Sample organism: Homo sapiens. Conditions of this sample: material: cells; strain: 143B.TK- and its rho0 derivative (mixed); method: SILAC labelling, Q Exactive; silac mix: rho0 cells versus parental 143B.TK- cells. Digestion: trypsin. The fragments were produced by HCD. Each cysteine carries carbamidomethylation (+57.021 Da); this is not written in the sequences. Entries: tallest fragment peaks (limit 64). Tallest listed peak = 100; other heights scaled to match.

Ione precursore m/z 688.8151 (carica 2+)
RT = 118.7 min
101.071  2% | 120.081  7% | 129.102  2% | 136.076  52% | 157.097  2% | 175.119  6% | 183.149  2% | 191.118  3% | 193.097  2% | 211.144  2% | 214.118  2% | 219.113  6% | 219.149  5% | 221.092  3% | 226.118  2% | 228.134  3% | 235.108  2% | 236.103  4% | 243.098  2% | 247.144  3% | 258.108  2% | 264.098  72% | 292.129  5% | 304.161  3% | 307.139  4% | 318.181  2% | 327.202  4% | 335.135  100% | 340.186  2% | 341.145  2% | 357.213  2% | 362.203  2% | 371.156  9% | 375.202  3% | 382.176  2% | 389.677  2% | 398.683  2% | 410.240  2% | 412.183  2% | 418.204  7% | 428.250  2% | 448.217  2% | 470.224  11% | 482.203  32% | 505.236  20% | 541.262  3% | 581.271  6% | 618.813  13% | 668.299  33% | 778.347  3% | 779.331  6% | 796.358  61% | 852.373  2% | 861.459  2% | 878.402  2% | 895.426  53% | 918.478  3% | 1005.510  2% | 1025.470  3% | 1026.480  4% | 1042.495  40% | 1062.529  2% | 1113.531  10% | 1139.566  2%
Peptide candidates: {"(carb)-GYAFVQYSNER": "99%"}
PTMs: carbamylation on the N-terminus; Elemental formula: C61H85N17O20; Error: -0.0 ppm; Matched intensity: 86%; From protein: RNA-binding protein Raly (RALY, Q9UKM9); Position in protein: 56-66; Species: Homo sapiens; Neutral mass: 1375.616 Da; Stretches of unproven order: G1-Y2
Fragment ions: imm Q 101.071; imm F 120.081; imm Y 136.076; y1 175.119; internal-AF-CO 191.118; internal-AF 219.113; internal-FV-CO 219.149; internal-VQ 228.134; internal-YA 235.108; a2 236.103; internal-FV 247.144; b2 264.098; internal-QY 292.129; y2 304.161; a3 307.139; internal-AFV 318.181; b3 335.135; internal-FVQ 375.202; internal-YAF 382.176; y6-H2O++ 389.677; y6++ 398.683; y3 418.204; y7++ 448.217; b4 482.203; y4 505.236; b5 581.271; y5 668.299; y6-H2O 778.347; y6-NH3 779.331; y6 796.358; y7-NH3 878.402; y7 895.426; y8-NH3 1025.470; y8 1042.495; y9 1113.531